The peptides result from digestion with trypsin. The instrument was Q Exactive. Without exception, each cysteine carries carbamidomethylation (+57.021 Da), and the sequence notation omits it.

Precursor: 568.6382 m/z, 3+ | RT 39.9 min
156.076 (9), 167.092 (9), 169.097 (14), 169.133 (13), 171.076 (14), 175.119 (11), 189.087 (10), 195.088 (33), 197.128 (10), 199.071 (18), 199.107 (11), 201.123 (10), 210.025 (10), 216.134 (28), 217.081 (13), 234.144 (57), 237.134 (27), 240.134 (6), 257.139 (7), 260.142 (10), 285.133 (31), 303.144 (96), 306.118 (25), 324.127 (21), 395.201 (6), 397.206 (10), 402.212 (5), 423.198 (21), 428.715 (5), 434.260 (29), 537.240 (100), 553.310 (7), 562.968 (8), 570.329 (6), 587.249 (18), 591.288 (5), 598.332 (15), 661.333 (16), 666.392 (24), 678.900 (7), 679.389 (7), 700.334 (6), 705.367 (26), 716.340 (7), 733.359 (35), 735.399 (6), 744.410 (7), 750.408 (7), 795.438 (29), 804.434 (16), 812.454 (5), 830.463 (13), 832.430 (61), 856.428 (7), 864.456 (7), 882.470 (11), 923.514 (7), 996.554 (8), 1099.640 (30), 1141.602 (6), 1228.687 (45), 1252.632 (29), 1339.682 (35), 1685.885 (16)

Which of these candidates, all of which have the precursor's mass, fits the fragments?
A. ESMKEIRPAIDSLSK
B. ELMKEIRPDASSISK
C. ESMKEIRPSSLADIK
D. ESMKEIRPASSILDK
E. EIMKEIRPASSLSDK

Candidate A, ESMKEIRPAIDSLSK.

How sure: confident
Matched peaks:
mz,ion
234.14,y2
434.26,y4
830.46,y8
1099.64,y10
1228.69,y11
678.90,y12(2+)
744.41,y13(2+)
217.08,b2
216.13,y2-H2O
812.45,y8-H2O
735.40,y13-H2O(2+)
199.07,b2-H2O
587.25,b5-H2O
700.33,b6-H2O
856.43,b7-H2O
428.72,b7-H2O(2+)
1252.63,b11-H2O
1339.68,b12-H2O
189.09,a2
562.97,precursor-NH3(3+)
397.21,int(PAID)